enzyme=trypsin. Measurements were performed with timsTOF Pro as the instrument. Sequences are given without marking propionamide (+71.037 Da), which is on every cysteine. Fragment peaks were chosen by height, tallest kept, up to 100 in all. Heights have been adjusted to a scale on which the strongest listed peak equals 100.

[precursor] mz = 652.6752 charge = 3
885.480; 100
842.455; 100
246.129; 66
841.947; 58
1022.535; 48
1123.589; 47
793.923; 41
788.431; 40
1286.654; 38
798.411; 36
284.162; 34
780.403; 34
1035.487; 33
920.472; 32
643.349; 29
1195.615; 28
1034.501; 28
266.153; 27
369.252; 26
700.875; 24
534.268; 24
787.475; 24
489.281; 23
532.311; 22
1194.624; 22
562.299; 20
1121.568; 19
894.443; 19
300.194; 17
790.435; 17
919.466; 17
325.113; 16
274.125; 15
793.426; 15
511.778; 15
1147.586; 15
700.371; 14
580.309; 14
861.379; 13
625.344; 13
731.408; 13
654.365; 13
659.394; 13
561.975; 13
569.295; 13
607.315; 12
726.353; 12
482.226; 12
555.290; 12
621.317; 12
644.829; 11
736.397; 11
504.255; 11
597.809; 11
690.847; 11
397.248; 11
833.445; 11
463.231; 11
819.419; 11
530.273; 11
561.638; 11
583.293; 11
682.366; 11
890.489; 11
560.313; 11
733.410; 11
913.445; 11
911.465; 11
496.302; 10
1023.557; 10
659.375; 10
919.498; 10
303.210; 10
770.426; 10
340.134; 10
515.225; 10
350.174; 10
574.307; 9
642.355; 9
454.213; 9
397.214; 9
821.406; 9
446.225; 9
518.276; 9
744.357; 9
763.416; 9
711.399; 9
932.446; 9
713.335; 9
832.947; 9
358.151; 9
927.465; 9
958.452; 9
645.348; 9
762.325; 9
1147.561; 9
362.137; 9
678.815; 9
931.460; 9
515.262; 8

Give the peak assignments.
y4+ at 489.281 | y5+ at 560.313 | y6+ at 659.394 | y7+ at 788.431 | y8+ at 885.480 | y9+ at 1022.535 | y9++ at 511.778 | y10+ at 1123.589 | y10++ at 562.299 | y11+ at 1286.654 | y12++ at 700.371 | y14++ at 793.426 | y15++ at 841.947 | y15+++ at 561.638 | b2+ at 274.125 | y6-NH3+ at 642.355 | y7-H2O+ at 770.426 | y15-H2O++ at 832.947 | y15-NH3++ at 833.445 | a2+ at 246.129 | int VPS at 284.162 | int SVI at 300.194 | int PSVI at 397.248 | int HPEV at 463.231 | int IYTH at 515.262 | y15+++ M+1 at 561.975 | y15++ M+1 at 842.455

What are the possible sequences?
  CVPSVIYTHPEVAWVGK	99%